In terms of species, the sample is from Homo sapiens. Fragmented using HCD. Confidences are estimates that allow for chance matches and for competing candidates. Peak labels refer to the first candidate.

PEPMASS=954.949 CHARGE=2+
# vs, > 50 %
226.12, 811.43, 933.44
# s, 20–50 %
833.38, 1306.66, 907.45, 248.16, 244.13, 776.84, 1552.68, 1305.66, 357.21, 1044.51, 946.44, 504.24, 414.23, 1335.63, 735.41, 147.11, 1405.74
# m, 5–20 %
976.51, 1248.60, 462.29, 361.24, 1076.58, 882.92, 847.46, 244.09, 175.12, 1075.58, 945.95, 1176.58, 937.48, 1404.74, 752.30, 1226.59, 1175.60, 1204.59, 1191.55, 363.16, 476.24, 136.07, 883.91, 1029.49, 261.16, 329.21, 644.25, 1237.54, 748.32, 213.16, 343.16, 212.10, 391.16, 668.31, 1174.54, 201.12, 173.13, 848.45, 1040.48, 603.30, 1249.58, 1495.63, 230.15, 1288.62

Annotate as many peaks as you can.
m/z 147.11: y1
m/z 213.16: int VI
m/z 226.12: b2-H2O
m/z 230.15: y2-H2O
m/z 244.13: b2
m/z 248.16: y2
m/z 329.21: a3
m/z 357.21: b3
m/z 361.24: y3
m/z 414.23: b4
m/z 462.29: y4
m/z 668.31: y12^2
m/z 735.41: y6
m/z 748.32: y13^2
m/z 776.84: y14^2
m/z 833.38: y15^2
m/z 882.92: y16^2
m/z 907.45: y8
m/z 945.95: precursor-H2O^2
m/z 946.44: precursor-NH3^2
m/z 1044.51: y9
m/z 1174.54: y10-NH3
m/z 1248.60: y11
m/z 1335.63: y12
m/z 1552.68: y14

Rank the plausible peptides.
[Carbamyl]-TVIGC[Carbamidomethyl]SGFHGDC[Carbamidomethyl]LTLTK, probability 99%

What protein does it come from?
Proteasome subunit beta type-1 (PSMB1, P20618), residues 78 to 94.

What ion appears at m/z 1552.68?
The ion observed at m/z 1552.68 is y14. It represents the last 14 residues (GCSGFHGDCLTLTK), charge 1+.